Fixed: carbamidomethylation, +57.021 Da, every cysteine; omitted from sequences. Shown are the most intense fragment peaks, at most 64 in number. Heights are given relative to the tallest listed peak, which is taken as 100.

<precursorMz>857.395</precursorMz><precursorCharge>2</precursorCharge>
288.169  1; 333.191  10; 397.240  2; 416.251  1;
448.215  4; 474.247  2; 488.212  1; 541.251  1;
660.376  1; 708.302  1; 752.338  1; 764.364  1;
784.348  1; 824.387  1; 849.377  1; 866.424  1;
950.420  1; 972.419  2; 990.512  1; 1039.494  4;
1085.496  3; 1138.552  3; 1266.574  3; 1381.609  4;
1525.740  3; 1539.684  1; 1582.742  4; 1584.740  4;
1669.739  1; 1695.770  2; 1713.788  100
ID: MGPTELLIEMEDWK and a sodium ion in place of a proton (+21.982 Da), position not fixed by the fragments [probable]
From protein: Fibrinogen beta chain (FGB, P02675); Protein's organism: Homo sapiens; Neutral mass: 1712.775 Da
Ions assigned:
m/z 333.19: y2
m/z 448.22: y3
m/z 708.30: y5
m/z 972.42: y7
m/z 1085.50: y8
m/z 1525.74: y12
m/z 1582.74: y13
m/z 1266.57: b11
m/z 1381.61: b12
m/z 1713.79: p

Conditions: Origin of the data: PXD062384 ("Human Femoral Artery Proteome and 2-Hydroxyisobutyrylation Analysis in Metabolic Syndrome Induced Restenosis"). Taxonomy: Homo sapiens. Tissue ground in liquid nitrogen, lysed in Triton X-100 buffer with protease inhibitors, acetone precipitated, trypsin digested, reduced and alkylated, desalted on Strata X SPE; Khib peptide enrichment for the modification analysis; timsTOF Pro LC-MS/MS. The proteins were cleaved with trypsin. MS instrument: timsTOF Pro. The peak lists were processed by MaxQuant, which moves fragments of known charge to their 1+ m/z.